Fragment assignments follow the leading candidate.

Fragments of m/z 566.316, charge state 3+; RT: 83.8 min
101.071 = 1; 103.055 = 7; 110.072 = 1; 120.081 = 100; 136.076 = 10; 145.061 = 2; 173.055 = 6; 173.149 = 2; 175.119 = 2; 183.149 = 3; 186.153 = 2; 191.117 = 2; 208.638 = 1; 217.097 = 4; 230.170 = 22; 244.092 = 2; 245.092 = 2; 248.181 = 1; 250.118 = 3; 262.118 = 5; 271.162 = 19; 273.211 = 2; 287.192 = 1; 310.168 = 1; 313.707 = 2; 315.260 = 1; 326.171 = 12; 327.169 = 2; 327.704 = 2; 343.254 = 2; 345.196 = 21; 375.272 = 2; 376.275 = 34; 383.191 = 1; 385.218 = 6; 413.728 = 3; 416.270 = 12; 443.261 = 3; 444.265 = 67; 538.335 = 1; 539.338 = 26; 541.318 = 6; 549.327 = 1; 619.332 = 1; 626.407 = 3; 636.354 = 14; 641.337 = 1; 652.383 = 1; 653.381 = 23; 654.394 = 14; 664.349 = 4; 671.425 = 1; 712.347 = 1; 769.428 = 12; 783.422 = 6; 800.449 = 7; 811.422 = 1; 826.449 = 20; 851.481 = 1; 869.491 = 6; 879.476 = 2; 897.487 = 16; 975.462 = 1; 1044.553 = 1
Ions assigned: 120.08 [F immonium] | 136.08 [Y immonium] | 145.06 [int(DG-CO)] | 173.06 [int(DG)] | 230.17 [cleaved tag] | 244.09 [int(DGA)] | 262.12 [int(FN)] | 326.17 [int(PID)] | 345.20 [b1] | 376.28 [y1] | 383.19 [int(PIDG)] | 416.27 [a2] | 444.27 [b2] | 539.34 [y2] | 541.32 [b3] | 636.35 [y3-NH3] | 653.38 [y3] | 769.43 [b5] | 783.42 [y4-NH3] | 800.45 [y4] | 826.45 [b6] | 869.49 [a7] | 879.48 [b7-H2O] | 897.49 [b7] | 1044.55 [b8]
Candidates, best first:
1) [TMT6plex]-DVPIDGAFNYK[TMT6plex], 99%
Modified residues: a TMT 6/10/11-plex tag on the N-terminus and a TMT 6/10/11-plex tag on K11
Calculated mass: 1695.9238 Da
Share of listed intensity explained: 79%
Bond coverage: 9 of 10
Species: Equus caballus
Observed mass: 1695.926 Da
Peptide ends: one end was not made by the enzyme

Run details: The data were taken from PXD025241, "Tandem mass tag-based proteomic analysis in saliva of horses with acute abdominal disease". The sample was prepared from Equus caballus. Conditions of this sample: material: saliva; mixed conditions: acute abdominal disease and healthy horses with pooled internal standard. The proteins were cleaved with trypsin. Instrument used: Q Exactive Plus.